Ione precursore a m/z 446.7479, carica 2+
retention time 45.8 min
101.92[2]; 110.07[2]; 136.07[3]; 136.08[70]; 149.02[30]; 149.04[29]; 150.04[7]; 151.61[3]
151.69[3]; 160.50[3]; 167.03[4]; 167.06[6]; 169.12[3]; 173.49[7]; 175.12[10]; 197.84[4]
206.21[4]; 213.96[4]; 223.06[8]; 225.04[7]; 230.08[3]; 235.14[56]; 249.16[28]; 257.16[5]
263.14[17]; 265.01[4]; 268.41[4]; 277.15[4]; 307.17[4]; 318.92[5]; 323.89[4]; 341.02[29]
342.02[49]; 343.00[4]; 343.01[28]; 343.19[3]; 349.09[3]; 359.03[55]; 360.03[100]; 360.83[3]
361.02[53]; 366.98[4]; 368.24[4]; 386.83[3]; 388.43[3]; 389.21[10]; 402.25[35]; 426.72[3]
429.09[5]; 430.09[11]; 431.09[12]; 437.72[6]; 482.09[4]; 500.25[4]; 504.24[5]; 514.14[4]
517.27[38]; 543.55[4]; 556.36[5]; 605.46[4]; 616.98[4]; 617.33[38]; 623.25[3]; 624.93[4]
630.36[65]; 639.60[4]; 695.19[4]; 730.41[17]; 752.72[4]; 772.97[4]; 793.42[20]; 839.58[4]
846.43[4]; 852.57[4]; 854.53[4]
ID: VYIDGAVR [very strong]
Chemical formula: C40H65N11O12 | Error: -0.2 ppm | Species: Chlamydomonas reinhardtii | Measured neutral mass: 891.481 Da
Marked peaks: imm Y 136.08 | y1 175.12 | a2 235.14 | y2-NH3 257.16 | b2 263.14 | y6-NH3++ 307.17 | y4 402.25 | y5-NH3 500.25 | y5 517.27 | y6 630.36 | y7 793.42

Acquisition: Sample from Chlamydomonas reinhardtii. Recorded for this sample: material: soluble secretome of mating gametes; extract: SDS-PAGE gel slice, tryptic digest. Protein digestion was performed with trypsin. Instrument of acquisition: Orbitrap Fusion.